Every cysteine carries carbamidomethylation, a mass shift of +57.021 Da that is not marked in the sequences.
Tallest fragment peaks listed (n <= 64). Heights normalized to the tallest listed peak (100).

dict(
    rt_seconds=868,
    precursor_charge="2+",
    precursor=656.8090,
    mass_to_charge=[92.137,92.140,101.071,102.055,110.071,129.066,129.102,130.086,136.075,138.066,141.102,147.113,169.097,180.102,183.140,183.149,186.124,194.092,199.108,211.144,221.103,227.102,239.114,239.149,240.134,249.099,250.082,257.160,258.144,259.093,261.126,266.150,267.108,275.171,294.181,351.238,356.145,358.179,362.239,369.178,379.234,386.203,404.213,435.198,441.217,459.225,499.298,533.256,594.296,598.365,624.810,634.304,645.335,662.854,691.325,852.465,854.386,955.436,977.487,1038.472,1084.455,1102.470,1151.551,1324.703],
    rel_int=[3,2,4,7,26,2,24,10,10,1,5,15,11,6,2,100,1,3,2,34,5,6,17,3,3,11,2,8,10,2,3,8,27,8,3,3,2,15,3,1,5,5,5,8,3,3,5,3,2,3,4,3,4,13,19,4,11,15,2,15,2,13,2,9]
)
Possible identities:
- PIM(ox)TYGTEEQK | very high
Formula: C56H89N13O21S
Theoretical neutral mass: 1311.6017 Da
Explained intensity: 63%
Backbone bonds with an ion: 9 of 10
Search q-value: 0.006
Measured neutral mass: 1311.603 Da
Residues the ladder does not order: P1-I2
Matched peaks: y1 = 147.113, y2 = 275.171, y3 = 404.213, y4 = 533.256, y5 = 634.304, y6 = 691.325, y7 = 854.386, y8 = 955.436, y9 = 1102.470, b2 = 211.144, b3 = 358.179, b4 = 459.225, y1-H2O = 129.102, y1-NH3 = 130.086, y2-H2O = 257.160, y2-NH3 = 258.144, y3-H2O = 386.203, y9-CH4SO = 1038.472, y9-H2O = 1084.455, y10-CH4SO = 1151.551, b3-CH4SO = 294.181, b4-H2O = 441.217, a2 = 183.149, prec-CH4SO++ = 624.810, EE internal = 259.093, IM(ox) internal = 261.126, Imm-Q = 101.071, Imm-E = 102.055, Imm-Y = 136.075

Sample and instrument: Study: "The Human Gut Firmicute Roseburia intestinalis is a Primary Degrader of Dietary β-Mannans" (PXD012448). Species of origin: Roseburia intestinalis L1-82. Recorded for this sample: strain: L1-82; genome: PRJNA30005; medium: YCFA with 0.5% glucose; time: mid-exponential phase. Protease used: trypsin. Instrument: Q Exactive (fragmentation by HCD).